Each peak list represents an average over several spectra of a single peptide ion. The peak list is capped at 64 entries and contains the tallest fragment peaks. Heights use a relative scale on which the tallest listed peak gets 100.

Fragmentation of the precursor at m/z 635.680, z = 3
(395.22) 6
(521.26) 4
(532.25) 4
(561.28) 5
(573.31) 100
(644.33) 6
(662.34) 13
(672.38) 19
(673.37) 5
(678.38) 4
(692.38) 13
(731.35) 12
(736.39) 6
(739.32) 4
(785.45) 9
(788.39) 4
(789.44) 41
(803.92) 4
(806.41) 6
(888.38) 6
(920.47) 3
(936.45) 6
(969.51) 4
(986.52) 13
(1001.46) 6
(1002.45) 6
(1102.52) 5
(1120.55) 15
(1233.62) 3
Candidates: {"YGATGVISVASNLVPGLMR": "90%"}
PTMs: none | Molecular formula: C84H141N23O25S | Bonds covered: 5 of 18 | Order not shown by the fragments: Y1-I7, S8-A10, S11-N12, P15-R19
Fragment assignments: 573.31 is y5, 644.33 is b7-18, 662.34 is b7, 672.38 is y6, 731.35 is b8-18, 785.45 is y7, 969.51 is y9-17, 986.52 is y9, 1102.52 is b12-18, 1120.55 is b12, 1233.62 is b13

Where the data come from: The sample is from Zea mays. The fragments were produced by CID.